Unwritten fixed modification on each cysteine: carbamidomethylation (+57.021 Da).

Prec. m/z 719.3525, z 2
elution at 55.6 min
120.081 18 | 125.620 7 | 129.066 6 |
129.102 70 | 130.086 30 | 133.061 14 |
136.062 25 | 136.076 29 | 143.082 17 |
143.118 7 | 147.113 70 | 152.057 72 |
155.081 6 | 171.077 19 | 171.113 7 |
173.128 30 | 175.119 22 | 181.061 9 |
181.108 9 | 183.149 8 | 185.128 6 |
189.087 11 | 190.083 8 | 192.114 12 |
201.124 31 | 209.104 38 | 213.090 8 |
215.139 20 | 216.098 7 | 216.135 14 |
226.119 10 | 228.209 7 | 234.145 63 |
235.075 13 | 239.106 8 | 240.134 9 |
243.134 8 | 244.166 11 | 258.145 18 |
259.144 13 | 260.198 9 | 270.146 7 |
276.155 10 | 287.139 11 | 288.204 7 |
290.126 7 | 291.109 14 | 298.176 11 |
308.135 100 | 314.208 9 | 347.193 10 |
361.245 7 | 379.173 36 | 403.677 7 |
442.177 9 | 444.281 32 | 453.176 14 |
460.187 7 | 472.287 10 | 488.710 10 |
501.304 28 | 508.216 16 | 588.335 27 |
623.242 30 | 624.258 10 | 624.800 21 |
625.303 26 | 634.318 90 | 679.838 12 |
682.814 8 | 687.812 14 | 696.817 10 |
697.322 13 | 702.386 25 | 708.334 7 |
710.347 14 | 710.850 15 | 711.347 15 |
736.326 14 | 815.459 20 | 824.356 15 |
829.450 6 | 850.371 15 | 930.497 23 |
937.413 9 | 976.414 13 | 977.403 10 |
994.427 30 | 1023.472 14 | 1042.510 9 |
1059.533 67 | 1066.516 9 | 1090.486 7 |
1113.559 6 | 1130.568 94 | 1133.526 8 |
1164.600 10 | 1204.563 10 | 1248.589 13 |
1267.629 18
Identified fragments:
y1: 147.11
y2: 234.15
y4: 444.28
y5: 501.30
y6: 588.34
y8: 815.46
y9: 930.50
y10: 1059.53
y11: 1130.57
y12: 1267.63
y12 2+: 634.32
b1: 171.08
b2: 308.14
b3: 379.17
b4: 508.22
b5: 623.24
b6: 736.33
b7: 850.37
b9: 994.43
b11: 1204.56
y1-H2O: 129.10
y1-NH3: 130.09
y2-H2O: 216.14
y10-NH3: 1042.51
b2-H2O: 290.13
b2-NH3: 291.11
b9-H2O: 976.41
b9-NH3: 977.40
b9-H2O 2+: 488.71
a1: 143.08
a6: 708.33
precursor-H2O 2+: 710.35
int. GP: 155.08
int. LS-CO: 173.13
int. HA-CO: 181.11
int. LS: 201.12
int. HA: 209.10
int. PLS: 298.18
int. HAED: 453.18
precursor-H2O 2+ iso1: 710.85
precursor-H2O 2+ iso2: 711.35
Rank 1: (+42.01)-QHAEDLNSGPLSK 0.90
Modifications: acetylation on the N-terminus | Elemental formula: C60H96N18O23 | Precursor mass error: +0.6 ppm | Explained intensity: 62% | Cleavages seen: 11 of 12 | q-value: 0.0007 | Source protein: Tyrosine-protein kinase Fes/Fps (FES, P07332) | Taxon: Homo sapiens | Observed mass: 1436.690 Da | Residues the ladder does not order: P10-L11

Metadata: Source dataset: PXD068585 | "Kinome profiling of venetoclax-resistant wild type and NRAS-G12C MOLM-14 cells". The sample derives from Homo sapiens. The study asks how acute myeloid leukemia cells become resistant to venetoclax and gilteritinib, with RAS pathway stimulation as the suspected cause. Kinome profiling by multiplexed kinase inhibitor bead enrichment compared MOLM-14 cells with wild type or G12C-mutant NRAS, either treatment-naive or venetoclax resistant. The peptides result from digestion with trypsin. Instrument and fragmentation method: Q Exactive HF, HCD.